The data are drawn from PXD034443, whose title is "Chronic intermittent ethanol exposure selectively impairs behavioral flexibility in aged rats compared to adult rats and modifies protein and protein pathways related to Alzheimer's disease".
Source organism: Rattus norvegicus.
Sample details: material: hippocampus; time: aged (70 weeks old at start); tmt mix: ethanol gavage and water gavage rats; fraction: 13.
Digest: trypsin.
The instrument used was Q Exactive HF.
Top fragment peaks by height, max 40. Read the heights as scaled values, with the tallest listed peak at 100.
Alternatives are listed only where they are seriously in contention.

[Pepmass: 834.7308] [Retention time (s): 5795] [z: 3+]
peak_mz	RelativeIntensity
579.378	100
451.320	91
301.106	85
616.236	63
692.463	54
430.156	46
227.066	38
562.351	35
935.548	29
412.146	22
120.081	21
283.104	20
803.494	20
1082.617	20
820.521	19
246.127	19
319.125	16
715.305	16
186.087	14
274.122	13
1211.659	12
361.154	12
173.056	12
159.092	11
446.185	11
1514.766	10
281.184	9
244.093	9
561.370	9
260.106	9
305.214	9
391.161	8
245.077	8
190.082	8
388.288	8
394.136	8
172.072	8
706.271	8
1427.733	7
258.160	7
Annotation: 120.081 (immonium F) | 159.092 (immonium W) | 173.056 (internal DG) | 186.087 (internal GQ) | 227.066 (b2-H2O) | 244.093 (internal DQ) | 245.077 (b2) | 246.127 (internal C[Carbamidomethyl]L-CO) | 260.106 (internal VC[Carbamidomethyl]) | 274.122 (internal C[Carbamidomethyl]L) | 305.214 (cleaved tag) | 361.154 (internal C[Carbamidomethyl]LS) | 391.161 (internal FDQ) | 412.146 (b4-H2O) | 430.156 (b4) | 446.185 (internal WVC[Carbamidomethyl]) | 451.320 (y1) | 561.370 (y2-H2O) | 562.351 (y2-NH3) | 579.378 (y2) | 616.236 (b5) | 692.463 (y3) | 715.305 (b6) | 803.494 (y4-NH3) | 820.521 (y4) | 935.548 (y5) | 1082.617 (y6) | 1211.659 (y7) | 1427.733 (y9) | 1514.766 (y10)
Proposed peptides:
  [Acetyl]-SDGQWVC[Carbamidomethyl]LSSEEFDQLQK[TMTpro] - 0.99
Elemental formula: C102[13C]7H165N25[15N]2O38S; Monoisotopic mass: 2501.1705 Da; Mass error: +0.0 ppm; Bond coverage: 13 of 17; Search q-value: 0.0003; Species: Rattus norvegicus; Measured neutral mass: 2501.171 Da; Stretches of unproven order: S1-D2, G3-Q4, C7-L8, S10-E11